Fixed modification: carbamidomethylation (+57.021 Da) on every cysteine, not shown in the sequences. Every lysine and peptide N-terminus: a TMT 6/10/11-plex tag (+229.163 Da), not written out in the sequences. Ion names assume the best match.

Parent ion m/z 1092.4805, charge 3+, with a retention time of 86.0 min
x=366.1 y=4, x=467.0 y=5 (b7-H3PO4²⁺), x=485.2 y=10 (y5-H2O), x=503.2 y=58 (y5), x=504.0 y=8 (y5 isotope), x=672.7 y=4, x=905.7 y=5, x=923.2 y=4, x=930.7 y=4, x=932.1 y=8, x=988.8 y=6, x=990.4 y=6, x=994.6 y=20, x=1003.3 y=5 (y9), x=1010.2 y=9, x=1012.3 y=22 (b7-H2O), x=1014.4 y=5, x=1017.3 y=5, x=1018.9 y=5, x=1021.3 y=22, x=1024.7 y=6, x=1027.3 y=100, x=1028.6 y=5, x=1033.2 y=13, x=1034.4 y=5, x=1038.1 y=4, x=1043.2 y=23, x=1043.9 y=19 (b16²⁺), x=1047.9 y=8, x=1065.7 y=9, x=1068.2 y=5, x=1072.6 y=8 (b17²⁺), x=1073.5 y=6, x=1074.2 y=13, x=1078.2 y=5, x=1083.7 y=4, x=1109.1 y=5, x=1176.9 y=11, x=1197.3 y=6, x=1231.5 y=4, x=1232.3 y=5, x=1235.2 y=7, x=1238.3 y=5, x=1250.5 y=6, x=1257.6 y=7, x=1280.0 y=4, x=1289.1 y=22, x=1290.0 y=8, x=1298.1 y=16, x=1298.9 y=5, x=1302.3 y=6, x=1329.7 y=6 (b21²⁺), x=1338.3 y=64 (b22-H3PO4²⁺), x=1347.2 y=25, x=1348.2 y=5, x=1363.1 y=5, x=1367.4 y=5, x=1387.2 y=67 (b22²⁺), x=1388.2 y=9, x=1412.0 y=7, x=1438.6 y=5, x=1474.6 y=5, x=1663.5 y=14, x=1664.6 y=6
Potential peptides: {"GS(+79.97)PVRHSPPELSQEEFGES(+79.97)FADPGSSR": 0.40, "GSPVRHS(+79.97)PPELSQEEFGES(+79.97)FADPGSSR": 0.35, "anything else": 0.25}
Positional isomers that this scan does not fully resolve.

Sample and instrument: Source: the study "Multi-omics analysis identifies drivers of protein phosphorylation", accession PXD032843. The sample material stems from Mus musculus. Sample conditions: strain: Collaborative Cross strains (mixed in multiplex); material: liver; treatment: fasted 6 hours; extract: Fe-NTA phosphopeptide enrichment; multiplexed samples: male and female mice of 58 Collaborative Cross strains plus pooled reference. Protein digestion was performed with trypsin. Fragmented by CID. Fragment masses are of low resolution, good to about 0.5 m/z.